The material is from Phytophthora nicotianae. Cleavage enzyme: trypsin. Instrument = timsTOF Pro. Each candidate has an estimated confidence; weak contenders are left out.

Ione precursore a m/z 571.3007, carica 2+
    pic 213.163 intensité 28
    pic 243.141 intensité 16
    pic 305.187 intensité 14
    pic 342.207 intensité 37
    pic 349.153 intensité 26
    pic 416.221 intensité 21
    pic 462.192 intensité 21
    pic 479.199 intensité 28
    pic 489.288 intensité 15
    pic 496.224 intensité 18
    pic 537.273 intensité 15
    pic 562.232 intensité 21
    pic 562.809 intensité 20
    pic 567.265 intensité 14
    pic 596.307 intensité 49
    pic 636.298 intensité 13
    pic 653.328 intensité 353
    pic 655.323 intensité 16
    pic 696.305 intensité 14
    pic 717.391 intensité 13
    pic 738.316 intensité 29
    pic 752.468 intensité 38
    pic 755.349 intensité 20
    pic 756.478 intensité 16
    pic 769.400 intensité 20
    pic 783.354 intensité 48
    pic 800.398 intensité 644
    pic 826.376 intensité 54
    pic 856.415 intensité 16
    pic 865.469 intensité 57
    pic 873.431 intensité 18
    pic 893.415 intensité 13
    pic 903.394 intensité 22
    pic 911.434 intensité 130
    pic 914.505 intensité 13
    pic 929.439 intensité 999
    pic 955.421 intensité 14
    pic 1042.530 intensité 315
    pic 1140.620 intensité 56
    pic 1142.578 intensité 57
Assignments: y(3) at 305.187, y(5) at 596.307, y(6) at 653.328, y(7) at 800.398, y(8) at 929.439, y(9) at 1042.530, b(2) at 213.163, b(3) at 342.207, y(4)-NH3 at 416.221, y(6)-NH3 at 636.298, y(7)-NH3 at 783.354, y(8)-H2O at 911.434, internal GYQ at 349.153, internal FGYQ at 496.224
Match: VLEFGYQASK (high)
Modified residues: none | Mass error: +4.7 ppm | Matched intensity: 81% | Backbone bonds with an ion: 6 of 9 | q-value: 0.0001 | Observed mass: 1140.587 Da | Stretches of unproven order: Y6-Q7, A8-K10